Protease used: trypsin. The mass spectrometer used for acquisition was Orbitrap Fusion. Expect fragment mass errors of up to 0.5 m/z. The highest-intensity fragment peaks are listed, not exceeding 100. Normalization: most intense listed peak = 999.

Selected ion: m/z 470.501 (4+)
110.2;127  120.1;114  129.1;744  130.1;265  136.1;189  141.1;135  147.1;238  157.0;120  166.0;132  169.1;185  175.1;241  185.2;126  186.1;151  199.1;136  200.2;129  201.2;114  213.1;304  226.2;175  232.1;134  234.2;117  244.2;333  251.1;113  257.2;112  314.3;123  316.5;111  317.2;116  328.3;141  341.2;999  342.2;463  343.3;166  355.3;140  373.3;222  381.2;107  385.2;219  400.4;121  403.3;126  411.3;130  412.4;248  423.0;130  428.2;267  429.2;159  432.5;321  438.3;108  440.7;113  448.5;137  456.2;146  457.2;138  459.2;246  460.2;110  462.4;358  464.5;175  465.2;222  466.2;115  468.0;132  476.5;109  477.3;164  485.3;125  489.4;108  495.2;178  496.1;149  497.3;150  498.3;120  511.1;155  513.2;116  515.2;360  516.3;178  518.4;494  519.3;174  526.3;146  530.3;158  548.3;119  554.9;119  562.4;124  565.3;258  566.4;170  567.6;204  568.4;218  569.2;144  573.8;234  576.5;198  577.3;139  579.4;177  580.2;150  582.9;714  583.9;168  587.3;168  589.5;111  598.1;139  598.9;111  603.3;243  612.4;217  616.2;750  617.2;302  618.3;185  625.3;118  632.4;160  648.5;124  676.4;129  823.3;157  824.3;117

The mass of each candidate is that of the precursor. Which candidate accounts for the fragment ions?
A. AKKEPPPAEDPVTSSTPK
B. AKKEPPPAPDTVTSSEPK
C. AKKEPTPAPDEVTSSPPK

Answer: C, AKKEPTPAPDEVTSSPPK.

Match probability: 0.99
Labelled peaks:
y3: 341.2
y6: 616.2
y1-H2O: 129.1
b11^2+: 582.9
b10^2+: 518.4
y5: 515.2
y2: 244.2
y6 isotope: 617.2
y4: 428.2
b8^2+: 412.4
y1: 147.1
b12^2+: 632.4
b3 or b6^2+: 328.3